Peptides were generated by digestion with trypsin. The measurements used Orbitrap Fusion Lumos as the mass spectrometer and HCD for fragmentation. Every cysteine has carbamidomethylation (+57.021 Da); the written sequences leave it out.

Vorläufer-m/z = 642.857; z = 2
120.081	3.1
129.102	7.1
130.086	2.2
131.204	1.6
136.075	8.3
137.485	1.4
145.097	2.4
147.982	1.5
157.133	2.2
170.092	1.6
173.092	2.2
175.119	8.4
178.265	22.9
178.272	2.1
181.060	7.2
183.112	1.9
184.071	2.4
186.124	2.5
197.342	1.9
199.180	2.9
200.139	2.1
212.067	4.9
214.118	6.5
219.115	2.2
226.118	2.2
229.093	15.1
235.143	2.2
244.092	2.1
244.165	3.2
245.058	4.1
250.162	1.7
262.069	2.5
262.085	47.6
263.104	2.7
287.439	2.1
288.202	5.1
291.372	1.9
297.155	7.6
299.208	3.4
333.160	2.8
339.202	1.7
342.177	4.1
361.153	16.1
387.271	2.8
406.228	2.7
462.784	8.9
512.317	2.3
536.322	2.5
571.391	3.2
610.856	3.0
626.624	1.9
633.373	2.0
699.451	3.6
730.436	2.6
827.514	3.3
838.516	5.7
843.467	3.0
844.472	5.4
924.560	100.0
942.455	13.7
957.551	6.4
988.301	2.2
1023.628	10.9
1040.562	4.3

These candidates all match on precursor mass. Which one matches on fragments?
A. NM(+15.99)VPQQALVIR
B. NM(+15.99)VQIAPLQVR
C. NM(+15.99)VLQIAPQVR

Choice A, NM(+15.99)VPQQALVIR.

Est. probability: 99%
Ion assignments:
y1	175.119
PQ internal	226.118
b2-NH3	245.058
b2	262.085
y2	288.202
b3-CH4SO	297.155
a3	333.160
b3	361.153
y3	387.271
y8^2+	462.784
y9^2+	512.317
y5	571.391
parent-CH4SO^2+	610.856
y6	699.451
y7	827.514
y8	924.560
y9	1023.628